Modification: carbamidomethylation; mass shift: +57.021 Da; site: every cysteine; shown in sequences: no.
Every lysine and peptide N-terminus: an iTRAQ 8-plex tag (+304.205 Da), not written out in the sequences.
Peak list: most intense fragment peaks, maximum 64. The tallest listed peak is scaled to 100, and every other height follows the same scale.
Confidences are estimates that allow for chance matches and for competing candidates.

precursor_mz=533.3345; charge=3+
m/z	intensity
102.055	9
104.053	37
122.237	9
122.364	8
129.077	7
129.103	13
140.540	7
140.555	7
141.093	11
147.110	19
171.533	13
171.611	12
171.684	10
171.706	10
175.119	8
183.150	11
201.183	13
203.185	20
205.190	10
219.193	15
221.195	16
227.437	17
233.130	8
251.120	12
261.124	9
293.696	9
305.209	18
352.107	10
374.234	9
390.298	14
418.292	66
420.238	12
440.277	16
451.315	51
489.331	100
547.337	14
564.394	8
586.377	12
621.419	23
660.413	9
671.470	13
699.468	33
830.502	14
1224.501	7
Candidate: LAPIMFGIK
Estimated probability: 99%
Alternatives: none in contention
Formula: C62[13C]14H128N16[15N]2O16S | Monoisotopic mass: 1596.9887 Da | Mass error: -4.4 ppm | Intensity explained: 52% | Bonds covered: 8 of 8 | Protein's organism: Capra hircus | Precursor neutral mass: 1596.982 Da
Peak assignments:
451.315  y1
564.394  y2
621.419  y3
418.292  b1
489.331  b2
586.377  b3
699.468  b4
830.502  b5
390.298  a1
671.470  a4
104.053  immonium M
305.209  intact tag

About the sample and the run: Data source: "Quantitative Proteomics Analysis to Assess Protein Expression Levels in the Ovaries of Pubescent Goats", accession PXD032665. The analysed material came from Capra hircus. The study compares ovarian protein abundance between prepubertal and pubertal goats of an indigenous breed to find proteins linked to puberty onset. Left ovaries from three prepubertal and three pubertal goats were labelled with iTRAQ, pooled and analysed together by LC-MS/MS. Sample conditions: strain: Anhui white goat; material: ovary; itraq mix: prepubertal and pubertal ovaries. The sample was digested using trypsin. Instrument used: Q Exactive HF.